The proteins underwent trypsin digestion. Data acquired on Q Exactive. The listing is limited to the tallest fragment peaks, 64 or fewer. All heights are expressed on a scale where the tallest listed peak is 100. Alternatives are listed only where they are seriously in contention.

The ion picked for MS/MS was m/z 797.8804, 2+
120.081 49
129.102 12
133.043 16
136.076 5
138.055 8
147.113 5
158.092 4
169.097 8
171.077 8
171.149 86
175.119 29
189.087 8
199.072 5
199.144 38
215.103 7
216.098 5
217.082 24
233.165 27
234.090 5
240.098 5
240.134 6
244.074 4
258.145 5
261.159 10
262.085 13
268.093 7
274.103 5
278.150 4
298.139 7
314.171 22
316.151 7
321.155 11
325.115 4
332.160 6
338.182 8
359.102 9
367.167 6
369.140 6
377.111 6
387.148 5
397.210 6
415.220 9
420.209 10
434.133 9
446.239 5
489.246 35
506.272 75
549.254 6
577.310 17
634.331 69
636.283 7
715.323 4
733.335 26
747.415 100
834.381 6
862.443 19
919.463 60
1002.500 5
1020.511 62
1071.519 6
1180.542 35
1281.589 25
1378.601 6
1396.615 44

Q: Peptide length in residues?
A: Residue count: 15.

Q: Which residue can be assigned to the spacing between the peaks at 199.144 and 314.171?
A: That is a gap of 115.027, so it matches aspartate (D) (residue mass 115.027).

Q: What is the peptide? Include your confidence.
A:
* VVDTC[+57.0215]TGDLGAPAYR 0.99

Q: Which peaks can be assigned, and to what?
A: 133.043 C(cam) immonium | 136.076 Y immonium | 158.092 y1-NH3 | 169.097 internal-AP | 171.149 a2 | 175.119 y1 | 189.087 internal-DT-CO | 199.072 internal-DT-H2O | 199.144 b2 | 215.103 internal-VD | 217.082 internal-DT | 234.090 internal-TC[+57.0215]-CO | 240.134 internal-APA | 244.074 internal-TC[+57.0215]-H2O | 262.085 internal-TC[+57.0215] | 274.103 internal-TGD | 298.139 internal-VDT-H2O | 314.171 b3 | 316.151 internal-VDT | 321.155 y2-NH3 | 332.160 internal-PAY | 338.182 y2 | 359.102 internal-DTC[+57.0215]-H2O | 377.111 internal-DTC[+57.0215] | 397.210 b4-H2O | 415.220 b4 | 434.133 internal-C[+57.0215]TGD | 489.246 y4-NH3 | 506.272 y4 | 577.310 y5 | 634.331 y6 | 747.415 y7 | 862.443 y8 | 919.463 y9 | 1002.500 y10-H2O | 1020.511 y10 | 1180.542 y11 | 1281.589 y12 | 1378.601 y13-H2O | 1396.615 y13
Probable co-eluting peptide: FLEQEKM[+15.9949]ATEEGFTPSEGSEK, charge 3, m/z 797.36; its peaks: 147.113 y1 | 261.159 b2 | 420.209 y4 | 549.254 y5 | 636.283 y6 | 733.335 y7 | 834.381 y8